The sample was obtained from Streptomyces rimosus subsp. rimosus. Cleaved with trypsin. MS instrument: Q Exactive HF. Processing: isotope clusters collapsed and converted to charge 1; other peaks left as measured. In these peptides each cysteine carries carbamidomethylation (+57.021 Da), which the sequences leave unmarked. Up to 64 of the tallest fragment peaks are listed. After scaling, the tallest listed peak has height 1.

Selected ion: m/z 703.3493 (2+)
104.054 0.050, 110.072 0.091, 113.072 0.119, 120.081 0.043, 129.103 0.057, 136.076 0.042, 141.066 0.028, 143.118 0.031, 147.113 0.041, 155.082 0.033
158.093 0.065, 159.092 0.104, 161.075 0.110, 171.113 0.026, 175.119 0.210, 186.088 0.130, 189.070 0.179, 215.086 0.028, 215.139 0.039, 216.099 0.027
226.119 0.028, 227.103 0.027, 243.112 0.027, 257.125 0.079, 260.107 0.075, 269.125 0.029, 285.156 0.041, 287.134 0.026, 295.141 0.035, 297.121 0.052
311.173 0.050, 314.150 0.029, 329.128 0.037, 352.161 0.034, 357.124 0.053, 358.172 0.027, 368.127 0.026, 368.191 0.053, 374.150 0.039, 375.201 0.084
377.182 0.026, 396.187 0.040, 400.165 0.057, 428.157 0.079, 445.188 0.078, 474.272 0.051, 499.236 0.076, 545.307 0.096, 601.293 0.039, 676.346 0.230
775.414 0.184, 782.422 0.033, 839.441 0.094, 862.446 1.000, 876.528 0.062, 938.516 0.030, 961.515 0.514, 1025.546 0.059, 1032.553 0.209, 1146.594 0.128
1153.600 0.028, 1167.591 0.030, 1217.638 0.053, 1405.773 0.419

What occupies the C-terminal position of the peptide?
Residue: arginine (R).

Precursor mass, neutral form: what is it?
Neutral mass: 1404.684 Da; formula: (m/z − 1.00728) × 2.

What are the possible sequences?
GMANAVSVMAVAER
P(correct): 0.99

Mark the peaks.
104.054  Imm-M
143.118  int. AV-CO
158.093  y_1-NH3
161.075  a_2
171.113  int. AV
175.119  y_1
186.088  int. AN
189.070  b_2
257.125  int. ANA
260.107  b_3
285.156  int. NAV
287.134  y_2-NH3
357.124  b_4-NH3
358.172  y_3-NH3
374.150  b_4
375.201  y_3
428.157  b_5-NH3
445.188  b_5
474.272  y_4
545.307  y_5
676.346  y_6
775.414  y_7
862.446  y_8
961.515  y_9
1032.553  y_10
1146.594  y_11
1217.638  y_12

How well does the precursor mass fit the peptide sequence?
Against the calculated m/z of 703.3500, the error is -0.9 ppm.

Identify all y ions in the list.
y1, y3, y4, y5, y6, y7, y8, y9, y10, y11 and y12.

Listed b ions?
b2, b3, b4 and b5.